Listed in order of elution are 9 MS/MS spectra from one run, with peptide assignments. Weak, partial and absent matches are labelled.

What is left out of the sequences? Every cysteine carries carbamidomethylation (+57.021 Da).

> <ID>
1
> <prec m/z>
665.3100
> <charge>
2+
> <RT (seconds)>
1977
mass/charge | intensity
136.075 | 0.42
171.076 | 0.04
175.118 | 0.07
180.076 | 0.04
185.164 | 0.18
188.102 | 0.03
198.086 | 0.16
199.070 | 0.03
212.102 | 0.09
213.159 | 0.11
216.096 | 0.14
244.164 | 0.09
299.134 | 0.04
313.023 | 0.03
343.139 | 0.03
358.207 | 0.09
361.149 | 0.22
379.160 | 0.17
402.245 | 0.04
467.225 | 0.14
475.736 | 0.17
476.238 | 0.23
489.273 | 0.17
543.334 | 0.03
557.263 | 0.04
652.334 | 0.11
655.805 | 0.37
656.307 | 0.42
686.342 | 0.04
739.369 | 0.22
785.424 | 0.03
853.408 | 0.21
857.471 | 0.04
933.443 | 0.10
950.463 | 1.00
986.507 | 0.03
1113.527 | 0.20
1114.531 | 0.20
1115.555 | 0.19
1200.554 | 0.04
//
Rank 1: QSYPNSYSLNR via the M+1 peak
Posterior probability: 90%
Competing matches: nothing close
Mods: none
Formula: C57H85N17O20
Taxon: Homo sapiens
Peak labels:
950.46 y8
136.08 imm(Y)
656.31 precursor-NH3++
655.81 precursor-H2O++
476.24 y8++ isotope
739.37 y6
361.15 b3-H2O
853.41 y7
1114.53 y9 isotope
1113.53 y9
475.74 y8++
379.16 b3
489.27 y4
198.09 b2-H2O
467.23 y8-NH3++
216.10 b2
652.33 y5
933.44 y8-NH3
212.10 internal PN
175.12 y1
402.25 y3
299.13 internal PNS
557.26 y9++
1200.55 y10
188.10 a2
199.07 b2-NH3

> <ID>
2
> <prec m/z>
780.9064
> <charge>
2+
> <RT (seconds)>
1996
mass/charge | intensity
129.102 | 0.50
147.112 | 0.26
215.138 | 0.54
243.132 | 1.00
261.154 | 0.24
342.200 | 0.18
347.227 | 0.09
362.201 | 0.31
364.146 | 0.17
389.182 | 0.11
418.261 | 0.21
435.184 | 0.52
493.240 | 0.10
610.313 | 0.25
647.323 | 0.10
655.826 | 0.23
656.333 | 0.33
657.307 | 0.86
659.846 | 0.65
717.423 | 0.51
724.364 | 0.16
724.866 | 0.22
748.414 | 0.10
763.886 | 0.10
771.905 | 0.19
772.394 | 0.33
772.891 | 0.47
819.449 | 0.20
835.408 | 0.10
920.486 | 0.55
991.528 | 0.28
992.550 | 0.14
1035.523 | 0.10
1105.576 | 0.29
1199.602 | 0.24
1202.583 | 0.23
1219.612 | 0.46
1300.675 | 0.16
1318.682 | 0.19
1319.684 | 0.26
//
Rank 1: IEVNNATARVMTNK
Posterior probability: 99%
Competing matches: nothing close
Mods: none
Formula: C64H113N21O22S
Peak labels:
243.13 b2
659.85 y12++
920.49 y8
215.14 a2
129.10 y1-H2O
772.89 precursor-NH3++ isotope
1219.61 y11
772.39 precursor-NH3++
362.20 y3
1105.58 y10
991.53 y9
147.11 y1
1319.68 y12 isotope
610.31 y11++
261.15 y2
1199.60 b11
1202.58 y11-NH3
724.87 y13++ isotope
819.45 y7
771.91 precursor-H2O++
1318.68 y12
342.20 b3
724.36 y13++
1300.68 b12
748.41 y6
493.24 y4

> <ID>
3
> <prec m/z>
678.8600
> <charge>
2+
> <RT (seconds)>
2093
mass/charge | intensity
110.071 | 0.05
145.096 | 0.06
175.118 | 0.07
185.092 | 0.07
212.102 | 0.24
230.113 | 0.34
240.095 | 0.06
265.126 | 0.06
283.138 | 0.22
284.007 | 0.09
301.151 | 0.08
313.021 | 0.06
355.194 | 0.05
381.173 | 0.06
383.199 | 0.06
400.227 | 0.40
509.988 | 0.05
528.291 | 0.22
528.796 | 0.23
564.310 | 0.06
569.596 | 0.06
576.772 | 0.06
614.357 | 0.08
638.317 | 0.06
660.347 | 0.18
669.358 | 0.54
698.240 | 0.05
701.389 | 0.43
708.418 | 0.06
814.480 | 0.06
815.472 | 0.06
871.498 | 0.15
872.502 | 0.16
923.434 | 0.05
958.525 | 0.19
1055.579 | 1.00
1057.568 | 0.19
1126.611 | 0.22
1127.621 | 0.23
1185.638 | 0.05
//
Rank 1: QTAPSGLSTLPQR via the M+1 peak
Posterior probability: 90%
Competing matches: nothing close
Mods: none
Formula: C57H98N18O20
Taxon: Homo sapiens
Peak labels:
1055.58 y10
669.36 precursor-H2O++
701.39 y6
400.23 y3
230.11 b2
212.10 b2-H2O
1127.62 y11 isotope
528.80 y10++ isotope
528.29 y10++
283.14 b3-H2O
1126.61 y11
958.53 y9
872.50 y8 isotope
871.50 y8
614.36 y5
301.15 b3
175.12 y1
185.09 internal PS
638.32 b7-NH3
381.17 b4-NH3
814.48 y7
383.20 y3-NH3
355.19 internal PSGL

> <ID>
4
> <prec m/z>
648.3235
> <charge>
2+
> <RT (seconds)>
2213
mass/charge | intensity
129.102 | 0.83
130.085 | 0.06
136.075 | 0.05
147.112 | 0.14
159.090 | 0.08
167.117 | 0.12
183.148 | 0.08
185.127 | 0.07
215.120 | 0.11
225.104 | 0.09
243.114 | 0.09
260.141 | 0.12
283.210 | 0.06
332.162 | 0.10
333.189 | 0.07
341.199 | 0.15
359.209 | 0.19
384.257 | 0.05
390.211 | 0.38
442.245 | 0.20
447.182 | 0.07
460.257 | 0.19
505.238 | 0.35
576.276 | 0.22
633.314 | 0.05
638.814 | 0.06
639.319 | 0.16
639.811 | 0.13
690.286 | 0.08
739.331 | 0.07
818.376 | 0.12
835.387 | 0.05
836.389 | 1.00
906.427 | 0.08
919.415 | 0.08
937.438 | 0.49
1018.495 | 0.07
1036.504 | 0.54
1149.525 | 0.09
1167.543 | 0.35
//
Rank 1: KMVTPYAN(deam)GWK
Posterior probability: 99%
Competing matches: nothing close
Mods: deamidation on N8
Formula: C60H90N14O16S
Taxon: Homo sapiens
Peak labels:
836.39 y7
129.10 y1-H2O
1036.50 y9
937.44 y8
390.21 y3
1167.54 y10
505.24 y4
576.28 y5
442.25 b4-H2O
359.21 b3
460.26 b4
639.32 precursor-H2O++
341.20 b3-H2O
147.11 y1
639.81 precursor-NH3++
260.14 b2
332.16 internal MVT
1149.53 b10
243.11 b2-NH3
906.43 b8
690.29 internal PYAN(deam)GW
159.09 imm(W)
739.33 y6
333.19 y2
447.18 internal PYAN(deam)
1018.50 y9-H2O
130.09 y1-NH3
136.08 imm(Y)

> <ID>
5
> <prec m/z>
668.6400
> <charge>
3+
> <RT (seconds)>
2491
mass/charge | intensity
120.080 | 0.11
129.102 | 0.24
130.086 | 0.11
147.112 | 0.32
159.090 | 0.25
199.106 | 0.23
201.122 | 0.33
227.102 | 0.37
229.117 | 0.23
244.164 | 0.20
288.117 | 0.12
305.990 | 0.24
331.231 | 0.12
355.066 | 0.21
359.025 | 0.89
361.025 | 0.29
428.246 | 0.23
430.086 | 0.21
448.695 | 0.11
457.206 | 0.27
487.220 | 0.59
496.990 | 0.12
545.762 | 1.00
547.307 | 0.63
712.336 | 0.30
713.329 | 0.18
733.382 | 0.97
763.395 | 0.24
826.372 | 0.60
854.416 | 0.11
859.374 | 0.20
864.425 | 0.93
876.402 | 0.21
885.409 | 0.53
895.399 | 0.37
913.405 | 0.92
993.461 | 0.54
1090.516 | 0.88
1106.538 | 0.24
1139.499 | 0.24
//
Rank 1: DNTRPGANSPEMWSEAIK via the M+1 peak
Posterior probability: 90%
Competing matches: nothing close
Mods: none
Formula: C84H131N25O30S
Taxon: Homo sapiens
Peak labels:
545.76 y9++
733.38 y6
864.43 y7
913.41 b9
1090.52 y9
547.31 y5
826.37 b8
487.22 b4
993.46 y8
885.41 a9
227.10 internal PE
895.40 b9-H2O
147.11 y1
712.34 b7
457.21 b9++
159.09 imm(W)
129.10 y1-H2O
1139.50 b11
199.11 internal PE-CO
331.23 y3
288.12 internal SEA
448.70 b9-NH3++
130.09 y1-NH3

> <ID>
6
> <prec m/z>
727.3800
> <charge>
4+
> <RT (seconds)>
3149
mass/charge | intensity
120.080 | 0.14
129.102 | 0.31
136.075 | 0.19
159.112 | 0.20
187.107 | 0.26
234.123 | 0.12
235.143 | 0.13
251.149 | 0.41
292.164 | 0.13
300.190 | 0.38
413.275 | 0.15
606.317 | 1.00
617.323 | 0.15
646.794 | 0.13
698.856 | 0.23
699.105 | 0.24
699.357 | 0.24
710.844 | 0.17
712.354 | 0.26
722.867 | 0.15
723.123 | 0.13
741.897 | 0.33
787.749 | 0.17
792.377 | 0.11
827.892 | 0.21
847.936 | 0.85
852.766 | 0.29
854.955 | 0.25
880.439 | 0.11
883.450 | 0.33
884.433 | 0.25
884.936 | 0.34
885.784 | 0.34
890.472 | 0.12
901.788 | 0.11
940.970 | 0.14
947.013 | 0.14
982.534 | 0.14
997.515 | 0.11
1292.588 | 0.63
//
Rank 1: LHVSNIPFRFRDPDLRQMFGQFGK via the M+1 peak
Posterior probability: 60%
Competing matches: nothing close
Peak labels:
606.32 y10++
847.94 b14++
251.15 b2
885.78 y22+++
741.90 b12++
129.10 y1-H2O
852.77 y21+++
187.11 y2-NH3
712.35 y12++
699.11 y23++++ isotope
699.36 y23++++ 2nd isotope
698.86 y23++++
722.87 precursor-NH3++++
120.08 imm(F)
982.53 b16++
723.12 precursor-NH3++++ isotope

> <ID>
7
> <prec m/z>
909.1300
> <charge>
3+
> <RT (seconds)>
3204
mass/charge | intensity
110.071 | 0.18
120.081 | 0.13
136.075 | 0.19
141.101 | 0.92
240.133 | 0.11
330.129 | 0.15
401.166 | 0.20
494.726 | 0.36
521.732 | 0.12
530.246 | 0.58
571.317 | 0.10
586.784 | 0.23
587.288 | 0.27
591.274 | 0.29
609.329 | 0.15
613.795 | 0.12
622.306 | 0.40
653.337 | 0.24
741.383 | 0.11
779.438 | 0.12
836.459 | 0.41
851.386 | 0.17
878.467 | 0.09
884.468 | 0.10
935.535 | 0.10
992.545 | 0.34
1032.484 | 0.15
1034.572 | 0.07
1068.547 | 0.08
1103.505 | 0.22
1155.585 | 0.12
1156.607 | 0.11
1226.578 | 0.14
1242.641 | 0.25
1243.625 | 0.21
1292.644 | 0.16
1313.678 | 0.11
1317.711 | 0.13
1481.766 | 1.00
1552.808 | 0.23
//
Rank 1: (ac)-VYTADPYHALAPAASYGVGAVASLYR
Posterior probability: 90%
Competing matches: nothing close
Mods: acetylation on the N-terminus
Formula: C126H185N31O37
Taxon: Homo sapiens
Peak labels:
1481.77 y15
836.46 y8
992.55 y10
587.29 b10++
1242.64 y12
653.34 internal PYHALA
1552.81 y16
136.08 imm(Y)
110.07 imm(H)
1292.64 y25++
609.33 y5
1226.58 b11-H2O
613.80 b11-H2O++
779.44 y7
521.73 b9-H2O++
741.38 y15++
1313.68 y13
240.13 internal APA
935.54 y9

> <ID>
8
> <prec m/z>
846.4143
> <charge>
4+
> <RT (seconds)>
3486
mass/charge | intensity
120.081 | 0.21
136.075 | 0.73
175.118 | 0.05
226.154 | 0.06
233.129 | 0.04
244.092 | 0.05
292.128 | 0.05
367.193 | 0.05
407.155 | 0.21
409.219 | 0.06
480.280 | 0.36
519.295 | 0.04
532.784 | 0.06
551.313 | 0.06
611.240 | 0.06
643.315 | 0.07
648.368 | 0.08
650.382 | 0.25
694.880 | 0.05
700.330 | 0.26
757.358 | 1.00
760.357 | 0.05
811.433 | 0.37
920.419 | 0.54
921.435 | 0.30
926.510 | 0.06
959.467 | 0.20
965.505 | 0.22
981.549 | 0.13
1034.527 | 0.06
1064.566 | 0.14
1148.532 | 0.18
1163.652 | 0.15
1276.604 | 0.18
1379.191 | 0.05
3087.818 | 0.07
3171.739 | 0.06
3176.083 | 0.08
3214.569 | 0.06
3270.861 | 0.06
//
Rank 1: AVPPTAIPAYPGVVYQDGFYGADLYGGYAAYR
Posterior probability: 90%
Competing matches: nothing close
Mods: none
Formula: C161H224N36O45
Taxon: Homo sapiens
Peak labels:
757.36 y7
136.08 imm(Y)
920.42 y8
480.28 internal PPTAI
700.33 y6
650.38 b7
407.16 internal YQD
120.08 imm(F)
1148.53 y10
643.32 y5
551.31 internal PTAIPA
409.22 y3
292.13 internal YQ
367.19 internal PPTA
244.09 internal QD
175.12 y1
519.30 b6-H2O

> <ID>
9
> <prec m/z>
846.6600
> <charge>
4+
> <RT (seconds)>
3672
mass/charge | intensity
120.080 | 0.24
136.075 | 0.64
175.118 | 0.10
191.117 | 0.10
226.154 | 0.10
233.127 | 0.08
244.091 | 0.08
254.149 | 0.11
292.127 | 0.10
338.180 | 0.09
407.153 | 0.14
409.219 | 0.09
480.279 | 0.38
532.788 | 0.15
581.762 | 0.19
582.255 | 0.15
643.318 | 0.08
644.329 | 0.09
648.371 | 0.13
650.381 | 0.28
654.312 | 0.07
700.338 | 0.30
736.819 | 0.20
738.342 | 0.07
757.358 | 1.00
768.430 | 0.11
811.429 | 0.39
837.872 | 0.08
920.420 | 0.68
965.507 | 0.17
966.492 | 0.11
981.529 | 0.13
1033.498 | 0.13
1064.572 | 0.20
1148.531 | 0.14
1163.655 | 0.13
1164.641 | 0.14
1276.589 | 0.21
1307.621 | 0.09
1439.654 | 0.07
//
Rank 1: AVPPTAIPAYPGVVYQDGFYGADLYGGYAAYR via the M+1 peak
Posterior probability: 70%
Competing matches: AVPPTAIPAYPGVVYQ(deam)DGFYGADLYGGYAAYR, probability 20%
Deamidation and a 13C precursor both add about 1 Da.
Taxon: Homo sapiens
Peak labels, taking the likeliest candidate:
757.36 y7
920.42 y8
136.08 imm(Y)
480.28 internal PPTAI
700.34 y6
650.38 b7
120.08 imm(F)
1276.59 y12
1148.53 y10
407.15 internal YQD
981.53 b10
1033.50 y9
254.15 internal PGV
175.12 y1
292.13 internal YQ
409.22 y3
338.18 y2
643.32 y5
244.09 internal QD
1439.65 y13

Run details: Species sampled: Homo sapiens. Proteolytic enzyme: trypsin. Fragment ions were generated by HCD.